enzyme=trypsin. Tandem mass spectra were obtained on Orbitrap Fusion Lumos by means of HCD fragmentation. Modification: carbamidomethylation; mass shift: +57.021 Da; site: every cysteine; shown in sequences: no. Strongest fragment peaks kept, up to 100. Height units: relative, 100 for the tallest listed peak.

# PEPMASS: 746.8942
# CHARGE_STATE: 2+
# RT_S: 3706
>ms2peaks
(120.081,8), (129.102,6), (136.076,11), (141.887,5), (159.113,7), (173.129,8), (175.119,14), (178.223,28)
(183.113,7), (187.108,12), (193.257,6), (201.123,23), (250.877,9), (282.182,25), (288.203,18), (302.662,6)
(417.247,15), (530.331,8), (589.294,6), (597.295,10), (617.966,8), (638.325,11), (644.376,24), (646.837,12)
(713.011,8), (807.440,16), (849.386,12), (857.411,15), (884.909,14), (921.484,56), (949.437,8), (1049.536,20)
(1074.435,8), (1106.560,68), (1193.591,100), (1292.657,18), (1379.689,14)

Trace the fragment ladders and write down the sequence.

Precursor at m/z 746.8942 and 2+, hence neutral mass 1491.774 Da.

y series | from C-terminus | start H2O + H+ (19.018):
y1 175.119: +156.101 = R
y2 288.203: +113.084 = L/I
y3 417.247: +129.044 = E
y4 530.331: +113.084 = L/I
y5 644.376: +114.045 = N
y6 807.440: +163.064 = Y
y7 921.484: +114.044 = N
y8 1049.536: +128.052 = Q
y9 1106.560: +57.024 = G
y10 1193.591: +87.031 = S
y11 1292.657: +99.066 = V
y12 1379.689: +87.032 = S
Difference between MH+ and the last y ion: 113.09 = L/I

This spectrum was matched to ISVSGQNYNLELR, which has a computed mass of 1491.768 Da. Caveat: nothing in these steps tells L from I.

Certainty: secure
Peaks accounted for: 175.119: y1, 288.203: y2, 417.247: y3, 530.331: y4, 644.376: y5, 807.440: y6, 921.484: y7, 1049.536: y8, 1106.560: y9, 1193.591: y10, 597.295: y10^2, 1292.657: y11, 646.837: y11^2, 1379.689: y12, 201.123: b2, 638.325: y11-17^2, 183.113: b2-18, 282.182: b3-18, 173.129: a2, 159.113: internal-SV-28, 187.108: internal-SV, 136.076: immonium Y